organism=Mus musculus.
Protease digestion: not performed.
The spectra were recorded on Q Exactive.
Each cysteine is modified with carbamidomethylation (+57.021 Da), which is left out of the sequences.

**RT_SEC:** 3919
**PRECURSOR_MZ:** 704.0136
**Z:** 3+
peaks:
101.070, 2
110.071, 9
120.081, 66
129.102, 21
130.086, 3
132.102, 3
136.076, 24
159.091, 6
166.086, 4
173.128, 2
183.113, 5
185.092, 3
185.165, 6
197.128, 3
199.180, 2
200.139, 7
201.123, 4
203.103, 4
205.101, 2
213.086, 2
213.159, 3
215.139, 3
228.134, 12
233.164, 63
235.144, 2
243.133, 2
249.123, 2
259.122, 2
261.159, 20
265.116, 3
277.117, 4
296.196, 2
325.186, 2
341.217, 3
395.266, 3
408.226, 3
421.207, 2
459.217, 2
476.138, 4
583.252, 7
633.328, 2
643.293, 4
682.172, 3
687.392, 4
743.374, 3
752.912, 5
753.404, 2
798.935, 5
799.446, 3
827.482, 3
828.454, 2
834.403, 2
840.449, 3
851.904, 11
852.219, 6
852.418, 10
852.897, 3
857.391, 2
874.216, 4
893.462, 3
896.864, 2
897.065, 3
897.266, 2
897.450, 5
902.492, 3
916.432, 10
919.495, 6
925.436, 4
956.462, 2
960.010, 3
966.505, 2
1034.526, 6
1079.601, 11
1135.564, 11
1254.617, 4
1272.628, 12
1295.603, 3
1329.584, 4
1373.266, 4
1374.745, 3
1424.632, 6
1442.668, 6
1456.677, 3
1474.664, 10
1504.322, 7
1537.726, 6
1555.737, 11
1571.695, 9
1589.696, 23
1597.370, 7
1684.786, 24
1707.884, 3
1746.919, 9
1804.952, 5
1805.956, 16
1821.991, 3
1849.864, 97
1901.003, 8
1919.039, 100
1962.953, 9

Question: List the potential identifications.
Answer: FIFIDSDHTDNQRILEF
Assignment confidence: almost certain

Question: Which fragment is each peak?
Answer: 101.070 is imm(Q); 110.071 is imm(H); 120.081 is imm(F); 166.086 is y(1); 215.139 is int LE-28; 233.164 is a(2); 243.133 is int LE; 261.159 is b(2); 277.117 is y(2)-18; 408.226 is b(3); 851.904 is b(14)^2; 916.432 is y(15)-18^2; 919.495 is y(7); 925.436 is y(15)^2; 1034.526 is y(8); 1135.564 is y(9); 1254.617 is y(10)-18; 1272.628 is y(10); 1456.677 is y(12)-18; 1474.664 is y(12); 1571.695 is b(13)-18; 1589.696 is y(13); 1684.786 is b(14)-18; 1849.864 is y(15); 1962.953 is y(16)

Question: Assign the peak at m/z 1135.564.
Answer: The annotation at m/z 1135.564 is y(9), which stands for the last 9 residues (TDNQRILEF), charge 1+.

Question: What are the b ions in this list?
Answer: b2, b3 and b14.

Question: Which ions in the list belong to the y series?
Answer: y1, y7, y8, y9, y10, y12, y13, y15 and y16.

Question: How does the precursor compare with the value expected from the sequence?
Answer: Calculated m/z: 704.0128; error: +1.1 ppm.